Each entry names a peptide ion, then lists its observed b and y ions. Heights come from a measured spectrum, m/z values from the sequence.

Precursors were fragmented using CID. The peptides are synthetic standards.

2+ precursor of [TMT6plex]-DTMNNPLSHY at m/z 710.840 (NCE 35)
319.140 31 y2
345.197 6 b1
365.680 2 y6 2+
406.172 24 y3
446.245 3 b2
488.221 4 y8 2+
519.256 4 y4
538.745 5 y9 2+
577.285 13 b3
616.309 32 y5
620.303 100 b9 2+
691.328 16 b4
730.352 4 y6
805.371 70 b5
844.395 4 y7
902.424 6 b6
975.435 3 y8
1015.508 77 b7
1076.483 6 y9
1102.540 88 b8

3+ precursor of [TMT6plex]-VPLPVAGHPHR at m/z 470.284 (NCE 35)
156.593 1 y2 2+
175.119 14 y1
205.119 1 y3 2+
273.648 7 y4 2+
302.159 10 y5 2+
312.178 6 y2
329.239 13 b1
337.678 16 y6 2+
387.212 6 y7 2+
409.231 79 y3
426.291 12 b2
435.738 43 y8 2+
492.280 32 y9 2+
500.811 34 b8 2+
539.375 100 b3
540.807 34 y10 2+
546.290 18 y4
549.337 4 b9 2+
603.311 38 y5
617.867 41 b10 2+
636.428 3 b4
674.348 43 y6
735.497 16 b5
773.417 16 y7
806.534 8 b6
863.555 20 b7
870.469 3 y8

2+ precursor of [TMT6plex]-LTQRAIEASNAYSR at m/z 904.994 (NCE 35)
262.151 1 y2
343.254 11 b1
425.214 4 y3
444.302 7 b2
496.251 8 y4
505.749 1 y9 2+
521.316 8 b7 2+
556.835 6 b8 2+
572.361 8 b3
600.351 4 b9 2+
610.294 7 y5
619.318 5 y11 2+
657.372 44 b10 2+
683.347 12 y12 2+
692.891 31 b11 2+
697.326 7 y6
728.462 19 b4
733.871 11 y13 2+
768.363 100 y7
774.423 41 b12 2+
799.499 11 b5
817.939 41 b13 2+
897.406 26 y8
912.583 7 b6
1010.490 15 y9
1041.625 83 b7
1081.527 42 y10
1112.662 9 b8
1199.695 6 b9
1237.628 3 y11
1313.737 12 b10
1384.775 8 b11
1547.838 6 b12
1634.870 25 b13

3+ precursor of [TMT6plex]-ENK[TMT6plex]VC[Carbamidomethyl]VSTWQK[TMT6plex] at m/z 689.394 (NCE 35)
359.213 18 b1
376.276 60 y1
415.760 20 b3 2+
465.295 40 b4 2+
473.256 9 b2
504.334 64 y2
545.310 100 b5 2+
594.844 87 b6 2+
618.834 2 y8 2+
638.360 98 b7 2+
781.924 36 b9 2+
791.461 42 y4
797.463 11 y9 2+
830.514 7 b3
845.953 49 b10 2+
854.484 31 y10 2+
878.493 89 y5
929.582 11 b4
977.562 24 y6
1089.613 2 b5
1137.592 27 y7
1188.681 7 b6
1236.661 7 y8
1275.713 4 b7
1376.761 4 b8
1562.840 2 b9

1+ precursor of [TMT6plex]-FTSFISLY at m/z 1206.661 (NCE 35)
377.239 9 b1
478.286 16 b2
495.281 1 y4
565.318 38 b3
712.387 92 b4
825.471 100 b5
912.503 81 b6
1025.587 31 b7

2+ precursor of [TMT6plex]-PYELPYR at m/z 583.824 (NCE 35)
175.119 9 y1
338.182 1 y2
435.235 13 y3
490.286 11 b2
548.319 95 y4
619.329 100 b3
677.362 7 y5
732.413 66 b4
829.466 4 b5
840.425 5 y6
992.529 31 b6

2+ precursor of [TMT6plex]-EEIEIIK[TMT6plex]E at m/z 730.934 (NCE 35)
359.213 22 b1
487.310 7 y6 2+
488.255 52 b2
505.318 48 y2
601.339 48 b3
618.402 48 y3
657.408 100 b7 2+
843.466 44 b5
860.529 41 y5
956.550 41 b6
973.613 56 y6
1102.656 19 y7

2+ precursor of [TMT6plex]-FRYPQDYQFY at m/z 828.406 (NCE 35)
329.150 4 y2
377.239 1 b1
461.261 3 b5 2+
518.774 62 b6 2+
533.340 4 b2
600.306 8 b7 2+
620.271 2 y4
664.335 46 b8 2+
696.403 5 b3
737.869 100 b9 2+
793.456 1 b4
921.514 2 b5
960.410 4 y7
1036.541 17 b6
1123.473 2 y8
1199.605 5 b7
1327.663 7 b8

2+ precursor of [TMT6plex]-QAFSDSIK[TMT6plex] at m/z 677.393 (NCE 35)
346.213 1 y4 2+
358.229 20 b1
376.276 22 y1
429.266 18 b2
489.360 6 y2
576.392 100 y3
663.366 5 b4
691.419 5 y4
778.393 98 b5
865.425 10 b6
925.519 20 y6
978.509 12 b7
996.556 34 y7

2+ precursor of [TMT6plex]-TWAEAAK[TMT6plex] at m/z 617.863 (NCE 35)
331.218 44 b1
359.718 1 y5 2+
376.276 57 y1
447.313 47 y2
452.758 1 y6 2+
517.297 46 b2
518.350 100 y3
588.334 50 b3
647.393 56 y4
717.377 76 b4
718.430 97 y5
788.414 40 b5
859.451 30 b6
904.509 83 y6